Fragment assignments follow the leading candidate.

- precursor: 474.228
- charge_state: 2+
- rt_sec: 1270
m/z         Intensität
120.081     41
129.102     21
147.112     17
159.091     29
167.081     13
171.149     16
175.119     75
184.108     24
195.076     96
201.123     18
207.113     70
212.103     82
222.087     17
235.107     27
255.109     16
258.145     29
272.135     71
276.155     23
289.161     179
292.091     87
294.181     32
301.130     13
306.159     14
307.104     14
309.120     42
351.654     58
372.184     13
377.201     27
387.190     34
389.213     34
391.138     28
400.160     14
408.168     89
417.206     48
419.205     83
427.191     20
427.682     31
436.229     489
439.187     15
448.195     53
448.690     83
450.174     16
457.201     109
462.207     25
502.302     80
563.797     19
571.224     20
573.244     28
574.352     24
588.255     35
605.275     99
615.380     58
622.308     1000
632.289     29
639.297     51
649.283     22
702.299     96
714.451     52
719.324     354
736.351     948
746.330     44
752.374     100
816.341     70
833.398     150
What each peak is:
| m/z | ion |
|---|---|
| 175.12 | y1 |
| 289.16 | y2 |
| 436.23 | y3 |
| 622.31 | y4 |
| 736.35 | y5 |
| 833.40 | y6 |
| 417.21 | y6²⁺ |
| 212.10 | b2 |
| 272.14 | y2-NH3 |
| 419.21 | y3-NH3 |
| 719.32 | y5-NH3 |
| 195.08 | b2-NH3 |
| 309.12 | b3-NH3 |
| 184.11 | a2 |
| 301.13 | int(NW) |
| 448.20 | int(NWF) |
| 120.08 | imm. F |
| 159.09 | imm. W |
Likeliest peptide: NPNWFNR
Assignment confidence: 99%
PTMs: none
Monoisotopic mass: 946.4409 Da
Backbone bonds with an ion: 6 of 6
Protein match: Transketolase (PPAR00522_LOCUS13317, A0A7S0V5K1)
Measured neutral mass: 946.441 Da
Order not shown by the fragments: none

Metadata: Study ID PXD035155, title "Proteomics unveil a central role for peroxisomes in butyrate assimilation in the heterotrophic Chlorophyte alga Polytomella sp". The analysed material came from Polytomella sp. SAG 198.80. Recorded for this sample: strain: SAG 198.80; material: cells; medium: HBP medium with butyrate (1 gC/L); time: exponential growth phase. Enzymatic digestion was performed using trypsin. For these measurements the instrument was Q Exactive HF.